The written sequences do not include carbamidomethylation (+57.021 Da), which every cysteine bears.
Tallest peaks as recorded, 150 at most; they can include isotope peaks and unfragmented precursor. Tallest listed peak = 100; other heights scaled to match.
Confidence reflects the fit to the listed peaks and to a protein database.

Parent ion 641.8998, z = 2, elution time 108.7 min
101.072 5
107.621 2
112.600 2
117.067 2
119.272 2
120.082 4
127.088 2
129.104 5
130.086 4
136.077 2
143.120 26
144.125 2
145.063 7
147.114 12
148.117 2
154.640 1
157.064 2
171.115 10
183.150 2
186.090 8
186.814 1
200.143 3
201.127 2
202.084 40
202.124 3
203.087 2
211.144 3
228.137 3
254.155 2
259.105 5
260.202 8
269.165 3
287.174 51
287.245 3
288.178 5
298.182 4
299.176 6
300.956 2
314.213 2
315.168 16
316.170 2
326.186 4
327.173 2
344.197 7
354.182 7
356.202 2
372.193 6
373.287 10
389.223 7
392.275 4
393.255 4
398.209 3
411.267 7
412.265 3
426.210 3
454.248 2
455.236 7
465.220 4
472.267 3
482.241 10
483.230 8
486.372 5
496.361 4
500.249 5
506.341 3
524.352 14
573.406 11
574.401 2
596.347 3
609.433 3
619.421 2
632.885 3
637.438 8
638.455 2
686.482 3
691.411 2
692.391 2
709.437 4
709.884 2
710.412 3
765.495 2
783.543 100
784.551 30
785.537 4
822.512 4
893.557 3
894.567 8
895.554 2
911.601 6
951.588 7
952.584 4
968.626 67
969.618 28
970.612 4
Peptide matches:
#1 SGGIGQPLSLLLK (near certain)
Elemental formula: C58H103N15O17
Matched intensity: 77%
Cleavages seen: 11 of 12
Source protein: Malate dehydrogenase, mitochondrial (MDH2, P40926)
Ions assigned: y1 +K (147.114), y2 +L (260.202), y3 +L (373.287), y4 +L (486.372), y5 +S (573.406), y6 +L (686.482), y7 +P (783.543), y7^2 (392.275), y8 +Q (911.601), y9 +G (968.626), b2 +SG (145.063), b3 +G (202.084), b4 +I (315.168), b5 +G (372.193), b6 +Q (500.249), y1-H2O (129.104), y1-NH3 (130.086), y8-NH3 (894.567), y9-NH3 (951.588), b5-H2O (354.182), b6-H2O (482.241), b6-NH3 (483.230), b8-H2O (692.391), a2 (117.067), a4 (287.174), a5 (344.197), p-H2O^2 (632.885), internal GI-CO (143.120), internal GI (171.115), internal GQ (186.090), internal LS (201.127), internal GGI (228.137), internal PLS (298.182), internal IGQ (299.176), internal LSL (314.213), internal PLSL (411.267), internal PLSLL (524.352), internal PLSLLL (637.438), Imm-Q (101.072), internal GI-CO+i (144.125), y1+i (148.117), b3+i (203.087), a4+i (288.178), b4+i (316.170), y7+i (784.551), y9-NH3+i (952.584)

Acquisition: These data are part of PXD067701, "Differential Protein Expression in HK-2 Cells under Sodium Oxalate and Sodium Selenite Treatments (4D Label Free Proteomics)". The sample was taken from Homo sapiens. Recorded for this sample: strain: HK-2; material: cells; treatment: sodium oxalate. Digested with trypsin. The spectra come from Q Exactive, and fragmentation was by HCD.